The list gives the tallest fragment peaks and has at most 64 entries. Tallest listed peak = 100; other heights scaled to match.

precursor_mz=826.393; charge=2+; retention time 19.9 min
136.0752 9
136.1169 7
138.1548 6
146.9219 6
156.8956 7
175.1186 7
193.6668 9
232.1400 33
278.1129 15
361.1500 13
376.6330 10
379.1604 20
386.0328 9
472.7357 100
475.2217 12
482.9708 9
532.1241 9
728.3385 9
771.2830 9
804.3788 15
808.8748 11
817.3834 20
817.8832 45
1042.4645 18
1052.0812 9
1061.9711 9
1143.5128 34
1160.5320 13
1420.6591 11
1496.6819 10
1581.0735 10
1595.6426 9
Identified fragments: 175.1186 [y1], 232.1400 [y2], 475.2217 [y4], 472.7357 [y8++], 1160.5320 [y10], 278.1129 [b2], 379.1604 [b3], 728.3385 [y6-NH3], 1042.4645 [y9-NH3], 1143.5128 [y10-NH3], 361.1500 [b3-H2O], 817.3834 [precursor-H2O++], 817.8832 [precursor-NH3++], 136.0752 [imm(Y)]
Peptide call: YNTITDAQNRNEGR
Certainty: firm, 99%
Also possible: none in contention
Modifications: none; Chemical formula: C66H106N24O26; Explained intensity: 68%; Source protein: Uncharacterized protein (Fjoh_0601, A5FMD1); Protein positions: 1325-1338; Species: Flavobacterium johnsoniae; Neutral mass: 1650.771 Da

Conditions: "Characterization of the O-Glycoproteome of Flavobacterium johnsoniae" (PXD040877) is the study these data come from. Organism of origin: Flavobacterium johnsoniae UW101. Recorded for this sample: strain: UW101; extract: SDS-PAGE gel bands, trypsin digest. Digested with trypsin. Which instrument? Orbitrap Fusion Lumos.